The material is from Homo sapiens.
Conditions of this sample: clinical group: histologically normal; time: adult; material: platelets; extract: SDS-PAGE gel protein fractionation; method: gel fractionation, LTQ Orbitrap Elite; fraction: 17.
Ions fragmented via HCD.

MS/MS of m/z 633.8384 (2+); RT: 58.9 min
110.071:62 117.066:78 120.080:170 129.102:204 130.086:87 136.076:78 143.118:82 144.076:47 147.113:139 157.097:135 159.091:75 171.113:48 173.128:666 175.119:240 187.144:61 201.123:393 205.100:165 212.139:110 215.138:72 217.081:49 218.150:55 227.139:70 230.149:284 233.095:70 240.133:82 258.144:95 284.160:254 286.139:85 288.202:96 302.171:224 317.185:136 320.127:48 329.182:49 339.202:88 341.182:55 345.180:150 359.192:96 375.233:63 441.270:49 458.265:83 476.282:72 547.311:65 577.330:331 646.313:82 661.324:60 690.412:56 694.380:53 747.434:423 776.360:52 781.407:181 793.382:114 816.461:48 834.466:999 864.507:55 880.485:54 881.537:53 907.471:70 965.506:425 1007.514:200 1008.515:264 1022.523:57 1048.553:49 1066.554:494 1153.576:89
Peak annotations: 143.118 (internal GI-28), 171.113 (internal GI), 173.128 (a2), 175.119 (y1), 187.144 (internal LT-28), 201.123 (b2), 205.100 (internal TM-28), 215.138 (internal LT), 233.095 (internal TM), 240.133 (internal SGI-18), 258.144 (internal SGI), 284.160 (b3-18), 288.202 (y2), 302.171 (b3), 320.127 (internal TMS), 359.192 (internal SGIT), 375.233 (y3), 476.282 (y4), 577.330 (y5), 690.412 (y6), 747.434 (y7), 816.461 (y8-18), 834.466 (y8), 965.506 (y9), 1048.553 (y10-18), 1066.554 (y10)
Putative peptide: SLTMSGITTSLR
Match confidence: 0.99
Modified residues: none | Mass error: -2.1 ppm | Matched intensity: 60% | Bonds covered: 10 of 11 | Neutral mass: 1265.662 Da | Stretches of unproven order: S1-L2